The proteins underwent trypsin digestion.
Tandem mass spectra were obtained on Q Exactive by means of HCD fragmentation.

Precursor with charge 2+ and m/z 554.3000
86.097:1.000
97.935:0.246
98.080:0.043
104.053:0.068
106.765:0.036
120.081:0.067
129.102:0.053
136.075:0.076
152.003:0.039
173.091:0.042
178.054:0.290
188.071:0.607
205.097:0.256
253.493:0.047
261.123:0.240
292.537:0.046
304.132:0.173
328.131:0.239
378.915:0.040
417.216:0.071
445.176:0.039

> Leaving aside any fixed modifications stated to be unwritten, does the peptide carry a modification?
None.

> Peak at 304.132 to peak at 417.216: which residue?
Here the gap is 113.084, a match for leucine or isoleucine (L/I) with its residue mass of 113.084.

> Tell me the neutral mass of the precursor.
A neutral mass of 1106.585 Da follows from (m/z − 1.00728) × 2.

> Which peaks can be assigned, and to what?
205.10 (y1), 173.09 (b2), 304.13 (b3), 417.22 (b4), 261.12 (internal-PY), 86.10 (Imm-L/I), 104.05 (Imm-M), 136.08 (Imm-Y)

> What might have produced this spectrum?
TAMLIPYIW (prob. 99%)

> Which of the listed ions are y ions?
y1.

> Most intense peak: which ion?
The peak at m/z 86.097 is assigned to Imm-L/I, which represents the immonium ion of leucine or isoleucine.